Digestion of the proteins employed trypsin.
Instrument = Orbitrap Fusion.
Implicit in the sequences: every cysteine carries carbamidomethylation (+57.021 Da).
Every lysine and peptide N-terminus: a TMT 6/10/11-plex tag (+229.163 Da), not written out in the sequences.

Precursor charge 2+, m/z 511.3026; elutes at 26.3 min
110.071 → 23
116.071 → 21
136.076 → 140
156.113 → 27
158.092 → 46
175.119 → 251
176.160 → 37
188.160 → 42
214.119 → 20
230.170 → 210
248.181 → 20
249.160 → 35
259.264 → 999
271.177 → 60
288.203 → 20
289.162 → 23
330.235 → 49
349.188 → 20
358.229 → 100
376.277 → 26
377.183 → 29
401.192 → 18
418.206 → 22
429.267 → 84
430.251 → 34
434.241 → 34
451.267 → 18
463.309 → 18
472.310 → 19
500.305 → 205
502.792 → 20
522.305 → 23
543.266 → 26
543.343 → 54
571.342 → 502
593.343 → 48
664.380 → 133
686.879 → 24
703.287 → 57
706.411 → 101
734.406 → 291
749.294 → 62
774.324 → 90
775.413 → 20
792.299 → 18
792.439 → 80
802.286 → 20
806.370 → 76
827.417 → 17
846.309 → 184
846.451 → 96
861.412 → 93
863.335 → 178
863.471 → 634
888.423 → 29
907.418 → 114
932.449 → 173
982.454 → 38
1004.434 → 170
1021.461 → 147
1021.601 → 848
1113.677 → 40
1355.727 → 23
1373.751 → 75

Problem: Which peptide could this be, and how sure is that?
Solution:
* QAAAYIR, near certain, 99%

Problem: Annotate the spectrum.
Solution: 175.119 is y1 +R | 288.203 is y2 +I | 451.267 is y3 +Y | 522.305 is y4 +A | 593.343 is y5 +A | 664.380 is y6 +A | 358.229 is b1 +Q | 429.267 is b2 +A | 500.305 is b3 +A | 571.342 is b4 +A | 734.406 is b5 +Y | 158.092 is y1-NH3 | 271.177 is y2-NH3 | 434.241 is y3-NH3 | 330.235 is a1 | 472.310 is a3 | 543.343 is a4 | 706.411 is a5 | 502.792 is prec-NH3^2 | 1021.601 is prec | 214.119 is internal AAA | 377.183 is internal AAAY | 136.076 is immonium Y | 230.170 is whole tag

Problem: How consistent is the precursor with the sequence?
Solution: The expected m/z is 511.3032, making the error -1.2 ppm.